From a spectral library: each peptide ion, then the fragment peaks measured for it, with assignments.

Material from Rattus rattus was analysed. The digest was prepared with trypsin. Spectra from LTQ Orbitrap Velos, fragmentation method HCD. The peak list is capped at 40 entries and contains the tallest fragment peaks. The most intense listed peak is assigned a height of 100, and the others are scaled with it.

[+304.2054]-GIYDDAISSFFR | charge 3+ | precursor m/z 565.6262
* 136.076 = 63 immonium Y
* 141.095 = 5
* 143.101 = 6
* 145.108 = 5
* 147.109 = 6
* 157.133 = 4
* 158.092 = 11 y1-NH3+
* 175.119 = 29 y1+
* 190.098 = 11
* 201.184 = 11
* 203.184 = 5
* 207.113 = 7
* 219.194 = 7
* 231.061 = 6 internal-DD
* 267.149 = 7
* 279.097 = 9 internal-YD
* 304.130 = 12 internal-SSF-H2O
* 305.161 = 20 y2-NH3+
* 305.209 = 8 intact tag
* 322.140 = 5 internal-SSF
* 322.187 = 7 y2+
* 362.231 = 78 b1+
* 390.300 = 5
* 394.125 = 8 internal-YDD
* 418.294 = 22
* 429.089 = 15
* 445.120 = 100
* 447.320 = 30 a2+
* 452.231 = 6 y3-NH3+
* 469.253 = 5 y3+
* 475.315 = 53 b2+
* 556.287 = 12 y4+
* 625.310 = 5 y5-H2O+
* 638.378 = 8 b3+
* 643.320 = 56 y5+
* 753.405 = 11 b4+
* 756.403 = 13 y6+
* 827.445 = 4 y7+
* 868.433 = 33 b5+
* 939.469 = 10 b6+
Certainty: 0.99

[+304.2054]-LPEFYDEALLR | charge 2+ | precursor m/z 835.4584
* 136.076 = 28 immonium Y
* 139.087 = 20
* 141.094 = 33
* 143.101 = 31
* 145.102 = 31
* 147.109 = 31
* 149.116 = 15
* 158.092 = 19 y1-NH3+
* 159.104 = 12
* 161.111 = 13
* 175.119 = 100 y1+
* 199.108 = 27
* 201.087 = 15
* 201.184 = 41
* 203.184 = 23
* 205.190 = 12
* 219.194 = 12
* 227.103 = 83
* 245.077 = 15
* 261.972 = 25
* 271.177 = 28 y2-NH3+
* 279.098 = 14
* 283.145 = 12
* 288.203 = 14 y2+
* 304.226 = 61
* 305.208 = 26 intact tag
* 314.171 = 12 internal-EAL
* 316.114 = 28 internal-DEA
* 374.171 = 50 internal-PEF
* 390.299 = 27 a1+
* 408.140 = 13 internal-YDE
* 418.294 = 68 b1+
* 426.167 = 16 internal-FYD
* 445.120 = 35
* 472.324 = 46 y4+
* 521.284 = 27
* 601.366 = 77 y5+
* 652.262 = 26 internal-PEFYD
* 1026.527 = 12 y8+
* 1252.624 = 12 y10+
Certainty: 0.99